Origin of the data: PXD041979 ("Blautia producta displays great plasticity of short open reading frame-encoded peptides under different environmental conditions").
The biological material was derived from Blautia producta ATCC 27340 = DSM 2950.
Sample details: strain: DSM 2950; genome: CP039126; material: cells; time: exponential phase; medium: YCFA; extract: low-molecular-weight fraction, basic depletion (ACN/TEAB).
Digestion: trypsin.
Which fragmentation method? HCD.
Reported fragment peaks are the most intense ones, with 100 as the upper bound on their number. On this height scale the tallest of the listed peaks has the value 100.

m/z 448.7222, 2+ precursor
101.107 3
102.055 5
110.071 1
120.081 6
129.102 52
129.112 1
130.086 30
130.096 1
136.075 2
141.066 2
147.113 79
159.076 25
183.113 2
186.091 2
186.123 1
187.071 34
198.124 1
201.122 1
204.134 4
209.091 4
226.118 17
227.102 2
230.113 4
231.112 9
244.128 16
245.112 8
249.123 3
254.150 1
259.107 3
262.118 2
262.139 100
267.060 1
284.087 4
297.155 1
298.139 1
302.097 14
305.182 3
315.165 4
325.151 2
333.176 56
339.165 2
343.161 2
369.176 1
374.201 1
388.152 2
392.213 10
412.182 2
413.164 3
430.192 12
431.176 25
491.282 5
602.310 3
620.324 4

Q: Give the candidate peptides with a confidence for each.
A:
- EFEVSTGK (99%)

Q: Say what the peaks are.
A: 147.113 is y1, 204.134 is y2, 305.182 is y3, 392.213 is y4, 491.282 is y5, 620.324 is y6, 129.102 is y1-H2O, 130.086 is y1-NH3, 186.123 is y2-H2O, 374.201 is y4-H2O, 602.310 is y6-H2O, 259.107 is b2-H2O, 388.152 is b3-H2O, 102.055 is a1, 249.123 is a2, 101.107 is Imm-K, 120.081 is Imm-F

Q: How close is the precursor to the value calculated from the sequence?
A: The calculated m/z comes out at 448.7216, for an error of +1.3 ppm.

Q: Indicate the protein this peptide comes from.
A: Citrate lyase acyl carrier protein (citD, A0ABX6J562), residues 54 to 61.

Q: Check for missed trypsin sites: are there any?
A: Zero missed sites.

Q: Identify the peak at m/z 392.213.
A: Identity of m/z 392.213: y4 - the last 4 residues (STGK), charge 1+.